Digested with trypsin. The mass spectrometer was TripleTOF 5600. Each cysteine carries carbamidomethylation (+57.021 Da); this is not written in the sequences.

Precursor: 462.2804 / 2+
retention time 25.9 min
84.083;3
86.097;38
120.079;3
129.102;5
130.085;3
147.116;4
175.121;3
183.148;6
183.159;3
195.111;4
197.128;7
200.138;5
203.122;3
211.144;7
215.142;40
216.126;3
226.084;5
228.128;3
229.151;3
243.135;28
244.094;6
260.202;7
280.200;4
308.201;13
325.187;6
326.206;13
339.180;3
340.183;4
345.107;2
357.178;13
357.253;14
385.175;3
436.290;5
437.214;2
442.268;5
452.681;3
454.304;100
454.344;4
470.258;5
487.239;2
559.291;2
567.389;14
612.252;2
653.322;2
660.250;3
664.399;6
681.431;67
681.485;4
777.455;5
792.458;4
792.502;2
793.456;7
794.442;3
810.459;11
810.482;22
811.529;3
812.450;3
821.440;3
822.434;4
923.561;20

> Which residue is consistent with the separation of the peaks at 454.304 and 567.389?
Gap: 113.085 | Match: leucine or isoleucine (L/I) | Residue mass: 113.084

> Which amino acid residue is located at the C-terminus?
K, that is, lysine.

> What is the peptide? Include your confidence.
IENLPPIK
Probability correct: 90%

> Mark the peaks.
{"immonium K-NH3": 84.08, "immonium L/I": 86.10, "y1-H2O": 129.10, "y1-NH3": 130.09, "y1": 147.12, "int. LP-CO": 183.15, "int. PP": 195.11, "int. LP": 211.14, "a2": 215.14, "int. EN-H2O": 226.08, "b2": 243.14, "int. EN": 244.09, "y2": 260.20, "int. LPP": 308.20, "int. NLP": 325.19, "b3": 357.18, "y3": 357.25, "y4-H2O": 436.29, "a4": 442.27, "y4": 454.30, "b4": 470.26, "y5": 567.39, "y6-NH3": 664.40, "y6": 681.43, "b7": 777.46, "y7-H2O": 792.46, "y7-NH3": 793.46, "y7": 810.48, "parent": 923.56}

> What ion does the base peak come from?
The peak at m/z 454.304 is y4: the last 4 residues (PPIK), charge 1+.

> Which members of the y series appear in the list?
y1, y2, y3, y4, y5, y6 and y7.

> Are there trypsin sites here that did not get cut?
Zero missed sites.